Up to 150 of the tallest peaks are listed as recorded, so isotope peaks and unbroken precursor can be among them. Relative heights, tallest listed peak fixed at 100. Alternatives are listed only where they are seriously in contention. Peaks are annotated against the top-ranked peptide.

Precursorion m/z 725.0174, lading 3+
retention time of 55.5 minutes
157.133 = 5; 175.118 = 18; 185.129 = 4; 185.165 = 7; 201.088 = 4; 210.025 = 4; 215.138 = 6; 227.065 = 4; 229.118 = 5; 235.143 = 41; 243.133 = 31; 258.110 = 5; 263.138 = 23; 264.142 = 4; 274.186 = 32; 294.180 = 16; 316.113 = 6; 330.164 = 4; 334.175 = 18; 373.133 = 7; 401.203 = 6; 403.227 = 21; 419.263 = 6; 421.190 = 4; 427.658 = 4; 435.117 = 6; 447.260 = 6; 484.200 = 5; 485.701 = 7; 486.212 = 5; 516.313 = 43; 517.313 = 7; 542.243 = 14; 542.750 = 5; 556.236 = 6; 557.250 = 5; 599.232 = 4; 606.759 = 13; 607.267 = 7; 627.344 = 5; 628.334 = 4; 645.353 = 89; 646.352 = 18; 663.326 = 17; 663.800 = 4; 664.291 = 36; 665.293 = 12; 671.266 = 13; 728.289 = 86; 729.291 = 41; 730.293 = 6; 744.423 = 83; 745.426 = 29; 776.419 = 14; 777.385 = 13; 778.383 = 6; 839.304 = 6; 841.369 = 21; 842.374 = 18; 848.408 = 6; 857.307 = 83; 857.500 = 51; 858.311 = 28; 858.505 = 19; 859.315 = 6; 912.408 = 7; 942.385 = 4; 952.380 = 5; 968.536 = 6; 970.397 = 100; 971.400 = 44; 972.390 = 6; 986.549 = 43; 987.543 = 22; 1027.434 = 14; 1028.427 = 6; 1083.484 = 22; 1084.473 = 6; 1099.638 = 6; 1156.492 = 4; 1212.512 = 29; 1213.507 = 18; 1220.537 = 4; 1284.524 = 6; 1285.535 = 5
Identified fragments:
a2	235.143
internal-GAE	258.110
b2	263.138
b2 iso1	264.142
y2	294.180
internal-AED	316.113
internal-LTD	330.164
b3	334.175
internal-GAED	373.133
internal-ALTD	401.203
a4	419.263
y7²⁺	421.190
internal-GDM[Oxidation]D	435.117
b4	447.260
y4	556.236
y5-CH4SO	607.267
b6	663.326
y6-CH4SO	664.291
y6-CH4SO iso1	665.293
y5	671.266
y6	728.289
y6 iso1	729.291
y6 iso2	730.293
b7	776.419
y7	841.369
y7 iso1	842.374
y8-CH4SO	848.408
y8	912.408
y9	1027.434
y10	1156.492
y12-CH4SO	1220.537
y12	1284.524
y12 iso1	1285.535
Best candidate: YVALTDILGAEDALGDM[Oxidation]DFK (secure, 99%)
Mods: oxidation on M17; Explained intensity: 32%; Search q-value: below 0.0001

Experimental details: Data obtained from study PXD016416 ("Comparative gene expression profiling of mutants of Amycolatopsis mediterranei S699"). Species sampled: Amycolatopsis mediterranei S699. Conditions of this sample: material: cells. enzyme=trypsin. For these measurements the instrument was Q Exactive.